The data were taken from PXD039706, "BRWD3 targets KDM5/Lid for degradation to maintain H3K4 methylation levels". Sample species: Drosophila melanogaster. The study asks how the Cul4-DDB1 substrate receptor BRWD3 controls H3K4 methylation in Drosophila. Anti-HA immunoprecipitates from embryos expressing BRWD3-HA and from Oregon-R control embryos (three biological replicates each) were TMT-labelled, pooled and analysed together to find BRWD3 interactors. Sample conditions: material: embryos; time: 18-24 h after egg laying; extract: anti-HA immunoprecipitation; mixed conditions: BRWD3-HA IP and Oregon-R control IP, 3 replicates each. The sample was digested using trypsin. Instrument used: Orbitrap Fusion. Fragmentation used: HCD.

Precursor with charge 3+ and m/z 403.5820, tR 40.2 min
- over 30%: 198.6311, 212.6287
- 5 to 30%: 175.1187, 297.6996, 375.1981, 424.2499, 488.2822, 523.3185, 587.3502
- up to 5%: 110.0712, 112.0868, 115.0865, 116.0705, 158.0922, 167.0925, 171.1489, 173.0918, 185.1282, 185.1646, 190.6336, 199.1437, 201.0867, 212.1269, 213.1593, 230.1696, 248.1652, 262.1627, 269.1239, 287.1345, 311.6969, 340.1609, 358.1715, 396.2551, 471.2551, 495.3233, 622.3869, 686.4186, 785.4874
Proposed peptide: [+229.1629]-H[+57.0215]VVVIAER
Certainty: highly likely, 90%
Next best: none
Chemical formula: C51[13C]4H94N15[15N]O14 | Mass error: +0.1 ppm | Intensity explained: 75% | Bond coverage: 6 of 7 | Precursor neutral mass: 1207.724 Da | Order not shown by the fragments: A6-E7
What each peak is: 212.6287 b1 2+, 175.1187 y1, 587.3502 y5, 488.2822 y4, 523.3185 b2, 424.2499 b1, 375.1981 y3, 262.1627 b2 2+, 686.4186 y6, 230.1696 tag ion, 358.1715 y3-NH3, 201.0867 AE internal, 158.0922 y1-NH3, 185.1646 VI-CO internal, 287.1345 y2-NH3, 622.3869 b3, 311.6969 b3 2+, 199.1437 VV internal, 213.1593 VI internal, 173.0918 AE-CO internal, 110.0712 H immonium, 396.2551 a1, 171.1489 VV-CO internal, 785.4874 y7, 495.3233 a2, 185.1282 IA internal, 112.0868 R-NH3 immonium, 471.2551 y4-NH3